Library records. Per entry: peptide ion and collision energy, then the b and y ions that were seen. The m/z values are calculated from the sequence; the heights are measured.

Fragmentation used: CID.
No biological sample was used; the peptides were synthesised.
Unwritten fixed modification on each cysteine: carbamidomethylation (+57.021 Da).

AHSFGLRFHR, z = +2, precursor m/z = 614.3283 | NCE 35
  mz[1053.538] = 100 "b9"
  mz[1019.553] = 8 "y8"
  mz[932.521] = 5 "y7"
  mz[916.479] = 22 "b8"
  mz[785.453] = 7 "y6"
  mz[769.410] = 19 "b7"
  mz[578.810] = 15 "y9²⁺"
  mz[527.273] = 9 "b9²⁺"
  mz[510.280] = 19 "y8²⁺"
  mz[500.225] = 8 "b5"
  mz[466.764] = 8 "y7²⁺"
  mz[459.246] = 19 "y3"
  mz[458.743] = 5 "b8²⁺"
  mz[443.204] = 3 "b4"
  mz[393.230] = 1 "y6²⁺"
  mz[385.209] = 3 "b7²⁺"
  mz[312.178] = 9 "y2"
  mz[307.158] = 2 "b6²⁺"
  mz[296.135] = 7 "b3"
  mz[250.616] = 1 "b5²⁺"
  mz[209.103] = 24 "b2"
  mz[175.119] = 10 "y1"

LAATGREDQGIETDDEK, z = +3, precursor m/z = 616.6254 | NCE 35
  mz[1457.687] = 1 "b14"
  mz[1278.533] = 1 "y11"
  mz[1241.612] = 1 "b12"
  mz[1112.569] = 1 "b11"
  mz[1034.464] = 1 "y9"
  mz[999.485] = 4 "b10"
  mz[942.464] = 2 "b9"
  mz[906.405] = 7 "y8"
  mz[867.892] = 22 "y16²⁺"
  mz[851.382] = 1 "b16²⁺"
  mz[849.384] = 3 "y7"
  mz[832.374] = 100 "y15²⁺"
  mz[814.405] = 2 "b8"
  mz[796.855] = 24 "y14²⁺"
  mz[786.860] = 2 "b15²⁺"
  mz[746.332] = 18 "y13²⁺"
  mz[736.300] = 28 "y6"
  mz[729.347] = 1 "b14²⁺"
  mz[717.821] = 1 "y12²⁺"
  mz[699.378] = 1 "b7"
  mz[671.833] = 1 "b13²⁺"
  mz[639.770] = 1 "y11²⁺"
  mz[621.310] = 1 "b12²⁺"
  mz[607.257] = 18 "y5"
  mz[575.249] = 1 "y10²⁺"
  mz[570.336] = 1 "b6"
  mz[556.788] = 13 "b11²⁺"
  mz[517.735] = 3 "y9²⁺"
  mz[506.209] = 3 "y4"
  mz[500.246] = 5 "b10²⁺"
  mz[471.736] = 5 "b9²⁺"
  mz[453.706] = 1 "y8²⁺"
  mz[425.195] = 2 "y7²⁺"
  mz[414.235] = 1 "b5"
  mz[407.706] = 1 "b8²⁺"
  mz[391.182] = 2 "y3"
  mz[368.653] = 1 "y6²⁺"
  mz[357.213] = 2 "b4"
  mz[350.193] = 1 "b7²⁺"
  mz[304.132] = 1 "y5²⁺"
  mz[276.155] = 4 "y2"
  mz[256.166] = 2 "b3"
  mz[196.095] = 1 "y3²⁺"
  mz[185.128] = 4 "b2"

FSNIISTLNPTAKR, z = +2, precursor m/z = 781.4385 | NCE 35
  mz[1387.758] = 1 "b13"
  mz[1327.769] = 1 "y12"
  mz[1259.663] = 1 "b12"
  mz[1213.726] = 4 "y11"
  mz[1188.626] = 1 "b11"
  mz[1100.642] = 62 "y10"
  mz[1087.578] = 1 "b10"
  mz[990.525] = 4 "b9"
  mz[987.558] = 100 "y9"
  mz[900.526] = 27 "y8"
  mz[876.483] = 3 "b8"
  mz[799.478] = 21 "y7"
  mz[763.398] = 24 "b7"
  mz[707.904] = 8 "y13²⁺"
  mz[694.383] = 2 "b13²⁺"
  mz[686.394] = 39 "y6"
  mz[664.388] = 15 "y12²⁺"
  mz[662.351] = 2 "b6"
  mz[607.367] = 5 "y11²⁺"
  mz[575.319] = 9 "b5"
  mz[572.352] = 34 "y5"
  mz[550.825] = 8 "y10²⁺"
  mz[494.283] = 3 "y9²⁺"
  mz[475.299] = 2 "y4"
  mz[462.235] = 17 "b4"
  mz[450.767] = 2 "y8²⁺"
  mz[400.243] = 1 "y7²⁺"
  mz[374.251] = 2 "y3"
  mz[349.151] = 10 "b3"
  mz[303.214] = 2 "y2"
  mz[235.108] = 1 "b2"

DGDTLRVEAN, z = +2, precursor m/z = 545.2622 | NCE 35
  mz[974.490] = 1 "y9"
  mz[957.464] = 100 "b9"
  mz[917.469] = 3 "y8"
  mz[886.427] = 96 "b8"
  mz[802.442] = 22 "y7"
  mz[757.384] = 36 "b7"
  mz[701.394] = 30 "y6"
  mz[658.315] = 34 "b6"
  mz[588.310] = 47 "y5"
  mz[502.214] = 17 "b5"
  mz[487.749] = 2 "y9²⁺"
  mz[479.235] = 35 "b9²⁺"
  mz[443.717] = 10 "b8²⁺"
  mz[432.209] = 21 "y4"
  mz[401.725] = 2 "y7²⁺"
  mz[389.130] = 19 "b4"
  mz[379.196] = 1 "b7²⁺"
  mz[351.201] = 1 "y6²⁺"
  mz[333.140] = 8 "y3"
  mz[329.661] = 1 "b6²⁺"
  mz[288.083] = 11 "b3"
  mz[204.098] = 29 "y2"
  mz[173.056] = 2 "b2"

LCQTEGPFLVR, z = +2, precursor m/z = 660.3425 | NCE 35
  mz[1145.566] = 15 "b10"
  mz[1046.563] = 87 "y9"
  mz[1046.498] = 87 "b9"
  mz[933.413] = 5 "b8"
  mz[918.504] = 51 "y8"
  mz[817.457] = 36 "y7"
  mz[689.292] = 27 "b6"
  mz[688.414] = 100 "y6"
  mz[632.271] = 43 "b5"
  mz[631.393] = 30 "y5"
  mz[603.800] = 34 "y10²⁺"
  mz[534.340] = 2 "y4"
  mz[523.785] = 7 "y9²⁺"
  mz[503.228] = 11 "b4"
  mz[409.232] = 1 "y7²⁺"
  mz[402.181] = 11 "b3"
  mz[387.271] = 10 "y3"
  mz[316.200] = 2 "y5²⁺"
  mz[274.187] = 34 "y2"
  mz[274.122] = 34 "b2"

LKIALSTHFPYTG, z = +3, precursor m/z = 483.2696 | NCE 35
  mz[1011.599] = 1 "b9"
  mz[909.410] = 1 "y8"
  mz[864.530] = 1 "b8"
  mz[822.378] = 1 "y7"
  mz[727.471] = 1 "b7"
  mz[721.330] = 1 "y6"
  mz[686.885] = 90 "b12²⁺"
  mz[667.859] = 1 "y12²⁺"
  mz[636.361] = 100 "b11²⁺"
  mz[626.424] = 1 "b6"
  mz[603.811] = 1 "y11²⁺"
  mz[584.271] = 1 "y5"
  mz[554.829] = 5 "b10²⁺"
  mz[547.269] = 1 "y10²⁺"
  mz[539.392] = 2 "b5"
  mz[511.751] = 1 "y9²⁺"
  mz[506.303] = 3 "b9²⁺"
  mz[455.209] = 6 "y8²⁺"
  mz[437.203] = 2 "y4"
  mz[432.769] = 6 "b8²⁺"
  mz[426.307] = 2 "b4"
  mz[411.693] = 1 "y7²⁺"
  mz[364.239] = 1 "b7²⁺"
  mz[355.270] = 3 "b3"
  mz[340.150] = 1 "y3"
  mz[313.715] = 1 "b6²⁺"
  mz[270.199] = 1 "b5²⁺"
  mz[242.186] = 10 "b2"
  mz[178.139] = 1 "b3²⁺"
  mz[177.087] = 9 "y2"

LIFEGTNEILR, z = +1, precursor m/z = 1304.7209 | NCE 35
  mz[1191.637] = 3 "y10"
  mz[1130.609] = 2 "b10"
  mz[1078.553] = 5 "y9"
  mz[1017.525] = 5 "b9"
  mz[931.484] = 4 "y8"
  mz[904.441] = 11 "b8"
  mz[802.442] = 100 "y7"
  mz[775.398] = 1 "b7"
  mz[745.420] = 3 "y6"
  mz[661.356] = 3 "b6"
  mz[644.373] = 5 "y5"
  mz[560.308] = 1 "b5"
  mz[530.330] = 6 "y4"
  mz[503.286] = 2 "b4"
  mz[401.287] = 7 "y3"
  mz[374.244] = 1 "b3"

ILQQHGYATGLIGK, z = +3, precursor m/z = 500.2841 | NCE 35
  mz[1182.627] = 1 "b11"
  mz[1144.611] = 1 "y11"
  mz[1069.542] = 1 "b10"
  mz[1016.552] = 2 "y10"
  mz[1012.521] = 1 "b9"
  mz[911.473] = 1 "b8"
  mz[879.493] = 4 "y9"
  mz[840.436] = 1 "b7"
  mz[822.472] = 2 "y8"
  mz[693.380] = 97 "y13²⁺"
  mz[677.373] = 1 "b6"
  mz[676.870] = 1 "b13²⁺"
  mz[659.409] = 14 "y7"
  mz[648.359] = 1 "b12²⁺"
  mz[636.838] = 100 "y12²⁺"
  mz[620.352] = 9 "b5"
  mz[591.817] = 2 "b11²⁺"
  mz[588.372] = 12 "y6"
  mz[572.809] = 8 "y11²⁺"
  mz[535.275] = 1 "b10²⁺"
  mz[508.780] = 8 "y10²⁺"
  mz[506.764] = 1 "b9²⁺"
  mz[487.324] = 8 "y5"
  mz[483.293] = 2 "b4"
  mz[456.240] = 4 "b8²⁺"
  mz[440.250] = 1 "y9²⁺"
  mz[430.302] = 2 "y4"
  mz[420.722] = 6 "b7²⁺"
  mz[411.740] = 1 "y8²⁺"
  mz[355.234] = 5 "b3"
  mz[339.190] = 1 "b6²⁺"
  mz[330.208] = 1 "y7²⁺"
  mz[317.218] = 2 "y3"
  mz[310.679] = 2 "b5²⁺"
  mz[294.689] = 2 "y6²⁺"
  mz[244.166] = 1 "y5²⁺"
  mz[227.175] = 27 "b2"
  mz[215.655] = 1 "y4²⁺"
  mz[204.134] = 2 "y2"
  mz[159.113] = 1 "y3²⁺"
  mz[147.113] = 1 "y1"

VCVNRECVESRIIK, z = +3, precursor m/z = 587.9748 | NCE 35
  mz[1146.503] = 2 "b9"
  mz[1133.598] = 1 "y9"
  mz[1017.460] = 1 "b8"
  mz[1004.556] = 1 "y8"
  mz[918.392] = 2 "b7"
  mz[844.525] = 4 "y7"
  mz[831.924] = 39 "y13²⁺"
  mz[808.406] = 48 "b13²⁺"
  mz[758.361] = 6 "b6"
  mz[751.909] = 100 "y12²⁺"
  mz[751.864] = 100 "b12²⁺"
  mz[745.457] = 14 "y6"
  mz[702.375] = 26 "y11²⁺"
  mz[695.322] = 11 "b11²⁺"
  mz[645.353] = 3 "y10²⁺"
  mz[629.319] = 1 "b5"
  mz[617.271] = 3 "b10²⁺"
  mz[616.414] = 8 "y5"
  mz[573.755] = 1 "b9²⁺"
  mz[567.303] = 3 "y9²⁺"
  mz[529.382] = 2 "y4"
  mz[509.234] = 21 "b8²⁺"
  mz[502.781] = 8 "y8²⁺"
  mz[473.218] = 4 "b4"
  mz[459.700] = 4 "b7²⁺"
  mz[379.684] = 1 "b6²⁺"
  mz[373.281] = 2 "y3"
  mz[373.232] = 2 "y6²⁺"
  mz[359.175] = 2 "b3"
  mz[315.163] = 1 "b5²⁺"
  mz[308.711] = 3 "y5²⁺"
  mz[265.195] = 1 "y4²⁺"
  mz[260.197] = 11 "y2"
  mz[260.106] = 11 "b2"
  mz[187.144] = 1 "y3²⁺"